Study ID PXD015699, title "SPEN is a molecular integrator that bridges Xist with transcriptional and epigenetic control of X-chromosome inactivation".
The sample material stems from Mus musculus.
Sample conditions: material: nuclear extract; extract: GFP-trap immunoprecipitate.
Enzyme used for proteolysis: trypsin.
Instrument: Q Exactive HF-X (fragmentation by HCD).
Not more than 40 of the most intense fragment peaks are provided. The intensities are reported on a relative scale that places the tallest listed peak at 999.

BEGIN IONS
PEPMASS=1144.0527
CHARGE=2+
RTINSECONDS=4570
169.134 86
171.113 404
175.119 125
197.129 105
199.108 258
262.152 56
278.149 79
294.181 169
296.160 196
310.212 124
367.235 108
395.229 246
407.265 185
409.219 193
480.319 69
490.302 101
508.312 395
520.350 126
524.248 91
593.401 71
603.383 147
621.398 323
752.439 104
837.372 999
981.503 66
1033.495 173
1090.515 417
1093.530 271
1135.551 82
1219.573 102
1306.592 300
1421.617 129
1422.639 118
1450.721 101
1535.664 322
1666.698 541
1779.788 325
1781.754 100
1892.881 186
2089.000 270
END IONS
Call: TPPVLIMNDSEGPVPSEDFSR (0.99)
Mods: none | Precursor mass error: +3.1 ppm | Intensity explained: 96% | Source protein: Sal-like protein 4 (Sall4, Q8BX22) | Position in protein: 93-113 | Protein's organism: Mus musculus | Precursor neutral mass: 2286.091 Da
Annotation:
PV-28 internal: 169.134
a2: 171.113
y1: 175.119
PV internal: 197.129
b2: 199.108
y2: 262.152
b3-18: 278.149
PPV internal: 294.181
b3: 296.160
PVL internal: 310.212
a4: 367.235
b4: 395.229
PPVL internal: 407.265
y3: 409.219
a5: 480.319
b5-18: 490.302
b5: 508.312
PPVLI internal: 520.350
y4: 524.248
a6: 593.401
b6-18: 603.383
b6: 621.398
b7: 752.439
y7: 837.372
b9: 981.503
y9: 1033.495
y10: 1090.515
y20^2: 1093.530
y11: 1219.573
y12: 1306.592
y13: 1421.617
b14: 1450.721
y14: 1535.664
y15: 1666.698
y16: 1779.788
y17: 1892.881
y19: 2089.000